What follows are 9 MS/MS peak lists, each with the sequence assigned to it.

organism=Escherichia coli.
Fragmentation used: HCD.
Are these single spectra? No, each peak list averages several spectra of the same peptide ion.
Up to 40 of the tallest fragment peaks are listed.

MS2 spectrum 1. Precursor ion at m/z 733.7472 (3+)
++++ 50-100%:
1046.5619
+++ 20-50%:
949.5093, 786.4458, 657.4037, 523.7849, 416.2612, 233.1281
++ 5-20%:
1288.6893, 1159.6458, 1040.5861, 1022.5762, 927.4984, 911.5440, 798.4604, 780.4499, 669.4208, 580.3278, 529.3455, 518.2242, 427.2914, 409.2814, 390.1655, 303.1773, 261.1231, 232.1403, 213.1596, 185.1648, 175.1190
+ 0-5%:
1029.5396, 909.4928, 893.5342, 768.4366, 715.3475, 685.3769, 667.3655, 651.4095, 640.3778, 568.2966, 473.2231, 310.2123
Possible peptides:
- VLLTLEELELPYEQILAGR, near certain, 99%
Theoretical neutral mass: 2198.2198 Da | Intensity explained: 94% | Backbone bonds with an ion: 15 of 18 | Species: Escherichia coli
Peak annotations: 175.1190 -> y1 | 185.1648 -> a2 | 213.1596 -> b2 | 232.1403 -> y2 | 233.1281 -> int. PY-CO | 261.1231 -> int. PY | 303.1773 -> y3 | 390.1655 -> int. PYE | 409.2814 -> b4-H2O | 416.2612 -> y4 | 427.2914 -> b4 | 473.2231 -> int. TLEE | 518.2242 -> int. PYEQ | 523.7849 -> y9²⁺ | 529.3455 -> y5 | 580.3278 -> y10²⁺ | 640.3778 -> y6-NH3 | 651.4095 -> b6-H2O | 657.4037 -> y6 | 669.4208 -> b6 | 768.4366 -> y7-H2O | 780.4499 -> b7-H2O | 786.4458 -> y7 | 798.4604 -> b7 | 893.5342 -> b8-H2O | 911.5440 -> b8 | 949.5093 -> y8 | 1022.5762 -> b9-H2O | 1029.5396 -> y9-NH3 | 1040.5861 -> b9 | 1046.5619 -> y9 | 1159.6458 -> y10 | 1288.6893 -> y11

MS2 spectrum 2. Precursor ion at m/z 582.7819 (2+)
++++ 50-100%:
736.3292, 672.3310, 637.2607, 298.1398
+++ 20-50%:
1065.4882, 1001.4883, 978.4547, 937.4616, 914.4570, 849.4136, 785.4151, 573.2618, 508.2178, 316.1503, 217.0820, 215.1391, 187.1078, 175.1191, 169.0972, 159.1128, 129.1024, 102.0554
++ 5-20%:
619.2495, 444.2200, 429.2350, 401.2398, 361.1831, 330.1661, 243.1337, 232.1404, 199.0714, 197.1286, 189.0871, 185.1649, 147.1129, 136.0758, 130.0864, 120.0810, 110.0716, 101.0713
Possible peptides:
- VSEIVEM[+15.9949]EGR, near certain, 99%
Theoretical neutral mass: 1163.5492 Da | Intensity explained: 84% | Backbone bonds with an ion: 9 of 9 | Species: Escherichia coli
Peak annotations: 102.0554 -> imm(E) | 159.1128 -> a2 | 169.0972 -> b2-H2O | 175.1191 -> y1 | 187.1078 -> b2 | 189.0871 -> int. SE-CO | 199.0714 -> int. SE-H2O | 215.1391 -> int. EI-CO | 217.0820 -> int. SE | 232.1404 -> y2 | 243.1337 -> int. EI | 298.1398 -> b3-H2O | 316.1503 -> b3 | 330.1661 -> int. SEI | 361.1831 -> y3 | 401.2398 -> a4 | 429.2350 -> b4 | 444.2200 -> y4-CH4SO | 508.2178 -> y4 | 573.2618 -> y5-CH4SO | 619.2495 -> y5-H2O | 637.2607 -> y5 | 672.3310 -> y6-CH4SO | 736.3292 -> y6 | 785.4151 -> y7-CH4SO | 849.4136 -> y7 | 914.4570 -> y8-CH4SO | 978.4547 -> y8 | 1001.4883 -> y9-CH4SO | 1065.4882 -> y9

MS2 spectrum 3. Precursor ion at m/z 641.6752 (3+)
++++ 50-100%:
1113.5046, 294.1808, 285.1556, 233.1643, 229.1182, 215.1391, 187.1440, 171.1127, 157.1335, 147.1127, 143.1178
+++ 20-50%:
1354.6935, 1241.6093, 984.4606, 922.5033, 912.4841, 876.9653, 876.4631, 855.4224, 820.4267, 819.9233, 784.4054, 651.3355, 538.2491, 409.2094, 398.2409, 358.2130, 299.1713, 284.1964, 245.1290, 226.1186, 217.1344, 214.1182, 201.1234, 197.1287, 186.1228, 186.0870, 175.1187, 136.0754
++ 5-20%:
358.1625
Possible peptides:
- VAIAN[+0.9840]VLKEEGFIEDFK, near certain, 99%
Theoretical neutral mass: 1922.0037 Da | Intensity explained: 47% | Backbone bonds with an ion: 13 of 16 | Species: Escherichia coli
Peak annotations: 143.1178 -> a2 | 147.1127 -> y1 | 171.1127 -> b2 | 284.1964 -> b3 | 294.1808 -> y2 | 358.1625 -> int. IED | 409.2094 -> y3 | 538.2491 -> y4 | 651.3355 -> y5 | 820.4267 -> y14²⁺ | 855.4224 -> y7 | 876.9653 -> y15²⁺ | 912.4841 -> y16²⁺ | 922.5033 -> b9-NH3 | 984.4606 -> y8 | 1113.5046 -> y9 | 1241.6093 -> y10 | 1354.6935 -> y11

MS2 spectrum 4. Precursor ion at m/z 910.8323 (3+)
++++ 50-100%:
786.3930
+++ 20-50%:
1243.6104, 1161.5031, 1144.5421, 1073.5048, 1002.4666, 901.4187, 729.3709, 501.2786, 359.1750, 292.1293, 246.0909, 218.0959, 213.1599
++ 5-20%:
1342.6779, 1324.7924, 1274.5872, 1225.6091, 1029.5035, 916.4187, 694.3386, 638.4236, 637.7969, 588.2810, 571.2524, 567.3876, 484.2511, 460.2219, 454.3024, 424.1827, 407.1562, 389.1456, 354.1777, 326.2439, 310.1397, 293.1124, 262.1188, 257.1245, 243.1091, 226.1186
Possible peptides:
- VLLQLALTQTKDPQQIQQIFNQY, very likely, 90%
Theoretical neutral mass: 2729.4752 Da | Intensity explained: 22% | Backbone bonds with an ion: 9 of 22 | Species: Escherichia coli
Peak annotations: 213.1599 -> b2 | 292.1293 -> y2-H2O | 293.1124 -> y2-NH3 | 310.1397 -> y2 | 326.2439 -> b3 | 407.1562 -> y3-NH3 | 424.1827 -> y3 | 454.3024 -> b4 | 567.3876 -> b5 | 571.2524 -> y4 | 638.4236 -> b6 | 1324.7924 -> b12

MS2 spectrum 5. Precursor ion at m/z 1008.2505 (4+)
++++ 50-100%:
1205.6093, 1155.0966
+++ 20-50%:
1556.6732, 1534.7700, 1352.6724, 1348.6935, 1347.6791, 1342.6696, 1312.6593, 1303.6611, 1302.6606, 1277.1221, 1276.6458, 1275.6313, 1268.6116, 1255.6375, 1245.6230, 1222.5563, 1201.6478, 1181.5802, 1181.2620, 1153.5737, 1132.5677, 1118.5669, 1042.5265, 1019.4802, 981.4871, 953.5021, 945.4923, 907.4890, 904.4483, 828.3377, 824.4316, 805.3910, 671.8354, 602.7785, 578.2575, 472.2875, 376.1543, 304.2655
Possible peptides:
- VEM[+15.9949]LSTGDEVLHGQIVDTNAAWLADFFFHQGLPLSR, very likely, 90%
Theoretical neutral mass: 4028.9731 Da | Intensity explained: 31% | Backbone bonds with an ion: 10 of 35 | Species: Escherichia coli
Peak annotations: 376.1543 -> b3 | 472.2875 -> y4 | 824.4316 -> y14²⁺ | 907.4890 -> y8 | 1019.4802 -> b19-NH3²⁺ | 1118.5669 -> y30³⁺ | 1153.5737 -> y20²⁺ | 1181.2620 -> y32³⁺ | 1181.5802 -> y32³⁺ 13C | 1201.6478 -> y10 | 1275.6313 -> b24-NH3²⁺ | 1348.6935 -> y11 | 1534.7700 -> y13

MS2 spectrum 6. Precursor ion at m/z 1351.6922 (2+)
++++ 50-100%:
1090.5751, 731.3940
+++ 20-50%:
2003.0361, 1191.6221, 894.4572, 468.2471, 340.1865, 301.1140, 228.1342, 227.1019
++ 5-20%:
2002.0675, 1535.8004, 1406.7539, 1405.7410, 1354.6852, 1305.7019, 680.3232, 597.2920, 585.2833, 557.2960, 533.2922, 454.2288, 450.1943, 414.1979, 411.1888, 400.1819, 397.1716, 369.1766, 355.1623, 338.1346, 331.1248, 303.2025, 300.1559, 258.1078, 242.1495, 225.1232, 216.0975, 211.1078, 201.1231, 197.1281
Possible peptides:
- VQGDLSTPELQETLTPVYPTTEGVK, very likely, 90%
Theoretical neutral mass: 2701.3698 Da | Intensity explained: 72% | Backbone bonds with an ion: 8 of 24 | Species: Escherichia coli
Peak annotations: 197.1281 -> int. PV | 201.1231 -> int. LS | 211.1078 -> b2-NH3 | 227.1019 -> int. PE | 228.1342 -> b2 | 242.1495 -> int. LQ | 258.1078 -> int. QE | 300.1559 -> int. PTT | 301.1140 -> int. QGD | 303.2025 -> y3 | 340.1865 -> int. PEL | 400.1819 -> b4 | 414.1979 -> int. QGDL | 468.2471 -> int. PELQ | 533.2922 -> y5 | 585.2833 -> int. PTTEGV | 597.2920 -> int. PELQE | 731.3940 -> y7 | 894.4572 -> y8 | 1090.5751 -> y10 | 1191.6221 -> y11

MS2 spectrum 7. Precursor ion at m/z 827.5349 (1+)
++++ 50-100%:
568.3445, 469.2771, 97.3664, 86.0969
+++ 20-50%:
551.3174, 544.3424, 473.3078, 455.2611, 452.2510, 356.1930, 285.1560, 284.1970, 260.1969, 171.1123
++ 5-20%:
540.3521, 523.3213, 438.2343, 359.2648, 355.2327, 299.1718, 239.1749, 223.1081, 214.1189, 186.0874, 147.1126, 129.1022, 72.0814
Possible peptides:
- VAIANVLK, near certain, 99%
Theoretical neutral mass: 826.5276 Da | Intensity explained: 78% | Backbone bonds with an ion: 6 of 7 | Species: Escherichia coli
Peak annotations: 72.0814 -> imm(V) | 86.0969 -> imm(L/I) | 129.1022 -> y1-H2O | 147.1126 -> y1 | 171.1123 -> b2 | 186.0874 -> int. AN | 214.1189 -> int. NV | 260.1969 -> y2 | 284.1970 -> b3 | 285.1560 -> int. ANV | 299.1718 -> int. IAN | 355.2327 -> b4 | 359.2648 -> y3 | 452.2510 -> b5-NH3 | 469.2771 -> b5 | 473.3078 -> y4 | 540.3521 -> a6 | 544.3424 -> y5 | 551.3174 -> b6-NH3 | 568.3445 -> b6

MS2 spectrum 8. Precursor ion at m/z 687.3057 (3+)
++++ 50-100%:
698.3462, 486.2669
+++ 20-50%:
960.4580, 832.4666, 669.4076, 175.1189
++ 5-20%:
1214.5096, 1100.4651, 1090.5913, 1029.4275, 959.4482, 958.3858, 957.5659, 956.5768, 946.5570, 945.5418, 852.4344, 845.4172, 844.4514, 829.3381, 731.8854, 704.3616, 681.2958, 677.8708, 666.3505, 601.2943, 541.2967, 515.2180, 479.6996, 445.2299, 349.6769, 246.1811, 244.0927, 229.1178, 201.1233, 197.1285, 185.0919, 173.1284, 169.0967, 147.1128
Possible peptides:
- TVTHM[+15.9949]QDEAAN[+0.9840]FPDPVDR, near certain, 99%
Theoretical neutral mass: 2058.8953 Da | Intensity explained: 56% | Backbone bonds with an ion: 9 of 17 | Species: Escherichia coli
Peak annotations: 173.1284 -> a2 | 175.1189 -> y1 | 197.1285 -> int. PV | 201.1233 -> b2 | 244.0927 -> int. QD | 349.6769 -> y6²⁺ | 479.6996 -> b8²⁺ | 486.2669 -> y4 | 515.2180 -> b9²⁺ | 601.2943 -> y5 | 681.2958 -> p-H2O³⁺ | 698.3462 -> y6 | 845.4172 -> y7 | 958.3858 -> b8 | 1029.4275 -> b9 | 1100.4651 -> b10

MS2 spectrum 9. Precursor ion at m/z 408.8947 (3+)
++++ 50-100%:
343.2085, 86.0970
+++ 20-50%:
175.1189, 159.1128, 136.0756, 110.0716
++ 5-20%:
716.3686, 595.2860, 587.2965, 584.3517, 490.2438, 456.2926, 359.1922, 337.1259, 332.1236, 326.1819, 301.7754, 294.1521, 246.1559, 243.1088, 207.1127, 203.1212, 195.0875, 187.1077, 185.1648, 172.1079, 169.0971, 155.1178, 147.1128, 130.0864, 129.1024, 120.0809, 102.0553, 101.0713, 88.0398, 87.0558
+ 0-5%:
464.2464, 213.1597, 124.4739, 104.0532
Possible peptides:
- VINQGEGAIPAR, near certain, 99%
Theoretical neutral mass: 1223.6622 Da | Intensity explained: 55% | Backbone bonds with an ion: 6 of 11 | Species: Escherichia coli
Peak annotations: 86.0970 -> imm(L/I) | 87.0558 -> imm(N) | 101.0713 -> imm(Q) | 102.0553 -> imm(E) | 169.0971 -> int. PA | 172.1079 -> y3²⁺ | 175.1189 -> y1 | 185.1648 -> a2 | 213.1597 -> b2 | 243.1088 -> int. NQ | 246.1559 -> y2 | 326.1819 -> y3-NH3 | 343.2085 -> y3 | 456.2926 -> y4 | 584.3517 -> y6